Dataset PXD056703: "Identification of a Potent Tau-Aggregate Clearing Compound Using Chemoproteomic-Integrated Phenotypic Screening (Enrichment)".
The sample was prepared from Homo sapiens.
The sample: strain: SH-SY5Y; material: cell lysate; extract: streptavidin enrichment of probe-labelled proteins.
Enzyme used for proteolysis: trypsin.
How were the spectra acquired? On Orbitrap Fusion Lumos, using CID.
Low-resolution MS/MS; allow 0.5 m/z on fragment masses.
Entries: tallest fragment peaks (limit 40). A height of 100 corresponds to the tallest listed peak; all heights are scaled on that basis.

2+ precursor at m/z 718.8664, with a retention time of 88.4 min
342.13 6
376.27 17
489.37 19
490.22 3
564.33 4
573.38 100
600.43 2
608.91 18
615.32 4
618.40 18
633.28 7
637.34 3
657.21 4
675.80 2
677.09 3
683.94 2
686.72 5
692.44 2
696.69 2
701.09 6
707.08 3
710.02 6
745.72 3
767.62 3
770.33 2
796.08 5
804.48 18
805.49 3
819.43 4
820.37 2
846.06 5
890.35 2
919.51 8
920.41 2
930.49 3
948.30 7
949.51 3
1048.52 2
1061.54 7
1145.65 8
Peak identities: {"y1 +K(tmt)": 376.27, "y2 +L": 489.37, "y3 +E": 618.40, "y4 +W": 804.48, "y5 +D": 919.51, "y6 +E": 1048.52, "y7 +P": 1145.65, "y7++": 573.38, "y8++ +A": 608.91, "y9++ +G": 637.34, "b6": 633.28, "b7 +W": 819.43, "b8 +E": 948.30, "b9 +L": 1061.54, "y3-H2O": 600.43, "b6-H2O": 615.32, "b8-H2O": 930.49, "parent-H2O++": 710.02, "y4 iso1": 805.49, "b7 iso1": 820.37}
Best candidate: YGAPEDWELK(tmt) (99%)
Explained intensity: 79% | Cleavages seen: 9 of 9 | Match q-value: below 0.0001 | Source protein: Tubulin-specific chaperone E (TBCE, Q15813) | Protein positions: 425-434 | Organism: Homo sapiens | Order taken from the database: none